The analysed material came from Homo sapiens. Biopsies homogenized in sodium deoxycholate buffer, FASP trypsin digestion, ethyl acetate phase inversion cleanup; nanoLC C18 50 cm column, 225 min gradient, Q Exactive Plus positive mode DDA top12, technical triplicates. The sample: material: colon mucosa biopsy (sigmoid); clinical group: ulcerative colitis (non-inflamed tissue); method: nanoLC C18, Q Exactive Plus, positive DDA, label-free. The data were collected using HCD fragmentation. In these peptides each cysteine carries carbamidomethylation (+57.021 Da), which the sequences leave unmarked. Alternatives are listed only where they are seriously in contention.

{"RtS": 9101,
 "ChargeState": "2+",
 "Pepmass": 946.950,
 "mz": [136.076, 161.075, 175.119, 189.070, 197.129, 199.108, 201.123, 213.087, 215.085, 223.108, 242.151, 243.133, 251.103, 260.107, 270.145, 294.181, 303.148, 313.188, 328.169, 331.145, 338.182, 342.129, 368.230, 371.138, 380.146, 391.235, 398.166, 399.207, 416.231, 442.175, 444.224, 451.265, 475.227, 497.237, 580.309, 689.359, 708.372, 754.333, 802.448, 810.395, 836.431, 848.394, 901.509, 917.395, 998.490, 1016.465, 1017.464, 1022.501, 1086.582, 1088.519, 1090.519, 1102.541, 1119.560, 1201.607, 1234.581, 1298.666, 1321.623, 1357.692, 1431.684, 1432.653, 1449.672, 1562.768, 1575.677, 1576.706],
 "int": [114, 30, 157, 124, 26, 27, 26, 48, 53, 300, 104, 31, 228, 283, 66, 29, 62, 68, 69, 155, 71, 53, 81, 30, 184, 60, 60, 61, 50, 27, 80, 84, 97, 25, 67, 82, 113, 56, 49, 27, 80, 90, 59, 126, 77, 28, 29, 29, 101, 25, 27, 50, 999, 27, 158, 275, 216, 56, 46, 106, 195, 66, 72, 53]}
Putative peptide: GMAALQSDPWQQELYR
Match confidence: 99%
Not ruled out: n/a
Modified residues: none | Calculated mass: 1891.8887 Da | Matched intensity: 56% | Bonds covered: 14 of 15 | Taxon: Homo sapiens | Precursor neutral mass: 1891.885 Da | Order taken from the database: G1-M2
Assignments: 136.08 is imm Y; 161.08 is a2; 175.12 is y1; 189.07 is b2; 213.09 is internal-DP; 242.15 is internal-LQ; 243.13 is internal-EL; 260.11 is b3; 303.15 is a4; 313.19 is internal-ALQ; 331.15 is b4; 338.18 is y2; 416.23 is a5; 444.22 is b5; 451.27 is y3; 580.31 is y4; 708.37 is y5; 836.43 is y6; 1022.50 is y7; 1102.54 is y8-NH3; 1119.56 is y8; 1234.58 is y9; 1321.62 is y10; 1431.68 is y11-H2O; 1432.65 is y11-NH3; 1449.67 is y11; 1562.77 is y12